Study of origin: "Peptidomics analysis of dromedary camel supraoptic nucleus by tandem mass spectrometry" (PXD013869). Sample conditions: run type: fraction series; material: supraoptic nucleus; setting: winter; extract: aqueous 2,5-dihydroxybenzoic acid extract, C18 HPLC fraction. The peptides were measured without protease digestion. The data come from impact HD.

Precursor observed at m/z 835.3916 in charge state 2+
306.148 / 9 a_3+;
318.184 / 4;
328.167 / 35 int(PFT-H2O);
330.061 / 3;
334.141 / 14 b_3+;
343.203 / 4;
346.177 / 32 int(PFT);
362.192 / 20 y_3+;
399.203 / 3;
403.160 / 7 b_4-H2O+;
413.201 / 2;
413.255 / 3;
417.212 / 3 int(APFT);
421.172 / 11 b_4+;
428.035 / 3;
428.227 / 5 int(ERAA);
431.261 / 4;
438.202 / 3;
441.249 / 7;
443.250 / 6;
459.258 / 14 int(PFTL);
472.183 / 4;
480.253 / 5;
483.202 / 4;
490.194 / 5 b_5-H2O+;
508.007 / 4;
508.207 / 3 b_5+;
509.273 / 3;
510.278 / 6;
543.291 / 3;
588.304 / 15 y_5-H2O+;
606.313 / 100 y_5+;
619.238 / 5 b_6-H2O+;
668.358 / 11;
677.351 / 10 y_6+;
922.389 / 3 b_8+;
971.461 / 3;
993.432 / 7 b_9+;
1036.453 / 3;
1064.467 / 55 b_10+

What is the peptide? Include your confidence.
(ac)-SGFSSEERAAPFTLE [high, 99%]

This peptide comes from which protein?
inorganic diphosphatase (Cadr_000009147, A0A5N4DI64), residues 2 to 16.